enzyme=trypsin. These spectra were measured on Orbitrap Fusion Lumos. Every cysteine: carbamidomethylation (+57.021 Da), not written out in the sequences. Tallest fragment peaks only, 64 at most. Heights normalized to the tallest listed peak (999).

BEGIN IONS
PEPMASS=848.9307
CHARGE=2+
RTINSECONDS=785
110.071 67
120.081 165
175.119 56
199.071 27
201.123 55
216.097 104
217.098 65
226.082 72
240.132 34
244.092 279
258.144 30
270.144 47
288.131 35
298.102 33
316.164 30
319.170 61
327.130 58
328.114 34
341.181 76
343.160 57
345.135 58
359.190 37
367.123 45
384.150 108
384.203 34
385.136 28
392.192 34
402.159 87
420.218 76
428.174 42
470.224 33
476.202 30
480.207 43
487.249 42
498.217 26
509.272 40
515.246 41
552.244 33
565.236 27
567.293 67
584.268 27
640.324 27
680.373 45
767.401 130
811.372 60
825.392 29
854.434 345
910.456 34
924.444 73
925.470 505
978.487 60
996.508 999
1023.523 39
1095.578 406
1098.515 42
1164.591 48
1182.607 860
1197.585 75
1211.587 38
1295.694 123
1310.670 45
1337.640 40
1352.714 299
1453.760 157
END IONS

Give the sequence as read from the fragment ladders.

Taking the precursor at m/z 848.9307 with its charge of 2+, we get a neutral mass of 1695.847 Da.

The y ladder begins at 19.018 (water plus a proton) and is read from the C-terminus:
y1 175.119: +156.101 = R
y3 319.170: +144.051 = a gap that could be G + S
y4 420.218: +101.048 = T
y5 567.293: +147.075 = F
y6 680.373: +113.080 = L/I
y7 767.401: +87.028 = S
y8 854.434: +87.033 = S
y9 925.470: +71.036 = A
y10 996.508: +71.038 = A
y11 1095.578: +99.070 = V
y12 1182.607: +87.029 = S
y13 1295.694: +113.087 = L/I
y14 1352.714: +57.020 = G
y15 1453.760: +101.046 = T
MH+ exceeds the last y ion by 243.09, corresponding to a gap that could be D + Q, or E + N, or G + W

For the b series, read from the N-terminus and start from a proton (1.007):
b2 244.092: +243.085 = a gap that could be D + Q, or E + N, or G + W
b3 345.135: +101.043 = T
b4 402.159: +57.024 = G
b5 515.246: +113.087 = L/I

Together the steps give [243.085]TGLSVAASSLFT[144.051]R, with each open stretch written as its mass. L stands for leucine or isoleucine, which have the same mass.

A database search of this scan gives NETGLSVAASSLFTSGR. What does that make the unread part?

NE weighs 243.086, for the gap of 243.085.
SG weighs 144.053, for the gap of 144.051.
Peptide mass: 1695.843 Da (calculated).

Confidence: very high, 99%
Matched peaks: 175.119 y1, 319.170 y3, 420.218 y4, 567.293 y5, 680.373 y6, 767.401 y7, 854.434 y8, 925.470 y9, 996.508 y10, 1095.578 y11, 1182.607 y12, 1295.694 y13, 1352.714 y14, 1453.760 y15, 244.092 b2, 345.135 b3, 402.159 b4, 515.246 b5, 978.487 y10-H2O, 1164.591 y12-H2O, 226.082 b2-H2O, 327.130 b3-H2O, 328.114 b3-NH3, 384.150 b4-H2O, 385.136 b4-NH3, 498.217 b5-NH3, 584.268 b6-H2O, 216.097 a2, 487.249 a5, 201.123 LS internal, 240.132 GLS-H2O internal, 258.144 GLS internal, 359.190 TGLS internal, 120.081 Imm-F